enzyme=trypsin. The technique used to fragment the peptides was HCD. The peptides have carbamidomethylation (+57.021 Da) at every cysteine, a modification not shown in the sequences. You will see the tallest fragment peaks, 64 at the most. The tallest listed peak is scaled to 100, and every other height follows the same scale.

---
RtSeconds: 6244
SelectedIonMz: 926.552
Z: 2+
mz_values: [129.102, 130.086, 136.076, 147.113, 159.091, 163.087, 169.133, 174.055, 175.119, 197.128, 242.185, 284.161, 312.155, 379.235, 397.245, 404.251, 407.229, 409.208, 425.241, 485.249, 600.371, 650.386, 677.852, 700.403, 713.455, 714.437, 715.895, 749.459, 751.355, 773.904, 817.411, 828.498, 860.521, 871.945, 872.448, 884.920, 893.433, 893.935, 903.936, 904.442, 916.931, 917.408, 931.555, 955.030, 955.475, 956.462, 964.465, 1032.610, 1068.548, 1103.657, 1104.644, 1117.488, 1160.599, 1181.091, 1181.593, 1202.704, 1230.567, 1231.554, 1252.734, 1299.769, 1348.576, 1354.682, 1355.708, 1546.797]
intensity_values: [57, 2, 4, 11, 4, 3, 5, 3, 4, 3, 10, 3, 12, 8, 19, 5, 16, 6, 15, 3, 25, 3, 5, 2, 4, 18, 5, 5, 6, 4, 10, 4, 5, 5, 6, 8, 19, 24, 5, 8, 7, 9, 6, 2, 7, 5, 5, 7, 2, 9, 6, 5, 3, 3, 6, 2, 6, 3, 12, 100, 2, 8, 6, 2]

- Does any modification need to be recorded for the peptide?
  Yes, the peptide is modified: cyclisation to pyroglutamate on the N-terminus.

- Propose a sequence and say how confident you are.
  (pyro)-QVTIKPVATAFLPVSAVK (almost certain, 99%)

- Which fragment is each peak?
  129.102  y1-H2O
130.086  y1-NH3
147.113  y1
169.133  PV-CO internal
197.128  PV internal
242.185  IK internal
284.161  a3
312.155  b3
397.245  a4
404.251  y4
407.229  b4-H2O
425.241  b4
600.371  y6
650.386  b6
713.455  y7
714.437  y14²⁺
749.459  b7
860.521  y8
931.555  y9
1032.610  y10
1103.657  y11
1202.704  y12
1252.734  b12
1299.769  y13

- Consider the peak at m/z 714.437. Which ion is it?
  The peak at m/z 714.437 is y14²⁺: the last 14 residues (KPVATAFLPVSAVK), charge 2+.

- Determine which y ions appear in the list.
  y1, y4, y6, y7, y8, y9, y10, y11, y12, y13 and y14.